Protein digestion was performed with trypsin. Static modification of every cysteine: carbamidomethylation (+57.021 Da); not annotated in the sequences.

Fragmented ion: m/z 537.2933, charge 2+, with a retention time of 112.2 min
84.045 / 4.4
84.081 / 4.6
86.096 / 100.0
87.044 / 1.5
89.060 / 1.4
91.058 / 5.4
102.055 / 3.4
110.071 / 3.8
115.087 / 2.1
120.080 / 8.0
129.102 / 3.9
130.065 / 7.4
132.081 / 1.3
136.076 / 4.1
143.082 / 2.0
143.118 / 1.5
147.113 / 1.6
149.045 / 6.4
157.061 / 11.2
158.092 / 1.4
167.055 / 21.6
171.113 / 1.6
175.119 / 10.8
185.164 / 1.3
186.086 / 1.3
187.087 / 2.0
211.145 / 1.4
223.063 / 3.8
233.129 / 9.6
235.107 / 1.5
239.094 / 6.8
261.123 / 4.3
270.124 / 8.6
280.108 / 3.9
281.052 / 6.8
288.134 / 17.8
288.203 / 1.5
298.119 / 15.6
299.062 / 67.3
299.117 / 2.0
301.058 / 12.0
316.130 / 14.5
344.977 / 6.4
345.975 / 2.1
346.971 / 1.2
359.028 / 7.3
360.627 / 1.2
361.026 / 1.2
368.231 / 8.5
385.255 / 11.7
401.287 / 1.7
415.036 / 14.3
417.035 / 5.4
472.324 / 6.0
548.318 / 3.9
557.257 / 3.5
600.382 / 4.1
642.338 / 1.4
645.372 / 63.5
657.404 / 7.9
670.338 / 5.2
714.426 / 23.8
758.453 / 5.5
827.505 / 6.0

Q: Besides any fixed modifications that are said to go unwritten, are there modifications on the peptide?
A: None.

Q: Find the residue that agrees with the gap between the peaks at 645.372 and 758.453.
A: The step is 113.081; leucine or isoleucine (L/I) has residue mass 113.084 and matches it.

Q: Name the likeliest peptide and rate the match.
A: EWIPYPLR
Confidence in the match: 99%

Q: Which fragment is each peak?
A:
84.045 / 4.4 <Imm-E-18>
84.081 / 4.6 <?>
86.096 / 100.0 <Imm-L/I>
87.044 / 1.5 <?>
89.060 / 1.4 <?>
91.058 / 5.4 <?>
102.055 / 3.4 <a1>
110.071 / 3.8 <?>
115.087 / 2.1 <?>
120.080 / 8.0 <?>
129.102 / 3.9 <?>
130.065 / 7.4 <?>
132.081 / 1.3 <?>
136.076 / 4.1 <Imm-Y>
143.082 / 2.0 <?>
143.118 / 1.5 <?>
147.113 / 1.6 <?>
149.045 / 6.4 <?>
157.061 / 11.2 <?>
158.092 / 1.4 <y1-17>
167.055 / 21.6 <?>
171.113 / 1.6 <?>
175.119 / 10.8 <y1>
185.164 / 1.3 <?>
186.086 / 1.3 <?>
187.087 / 2.0 <?>
211.145 / 1.4 <IP internal>
223.063 / 3.8 <?>
233.129 / 9.6 <PY-28 internal>
235.107 / 1.5 <?>
239.094 / 6.8 <?>
261.123 / 4.3 <PY internal>
270.124 / 8.6 <?>
280.108 / 3.9 <?>
281.052 / 6.8 <?>
288.134 / 17.8 <a2>
288.203 / 1.5 <y2>
298.119 / 15.6 <b2-18>
299.062 / 67.3 <?>
299.117 / 2.0 <?>
301.058 / 12.0 <?>
316.130 / 14.5 <b2>
344.977 / 6.4 <?>
345.975 / 2.1 <?>
346.971 / 1.2 <?>
359.028 / 7.3 <?>
360.627 / 1.2 <?>
361.026 / 1.2 <?>
368.231 / 8.5 <y3-17>
385.255 / 11.7 <y3>
401.287 / 1.7 <?>
415.036 / 14.3 <?>
417.035 / 5.4 <?>
472.324 / 6.0 <?>
548.318 / 3.9 <y4>
557.257 / 3.5 <?>
600.382 / 4.1 <?>
642.338 / 1.4 <?>
645.372 / 63.5 <y5>
657.404 / 7.9 <?>
670.338 / 5.2 <?>
714.426 / 23.8 <?>
758.453 / 5.5 <y6>
827.505 / 6.0 <?>

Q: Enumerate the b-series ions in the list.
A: b2.

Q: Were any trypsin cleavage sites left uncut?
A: Missed sites: 0.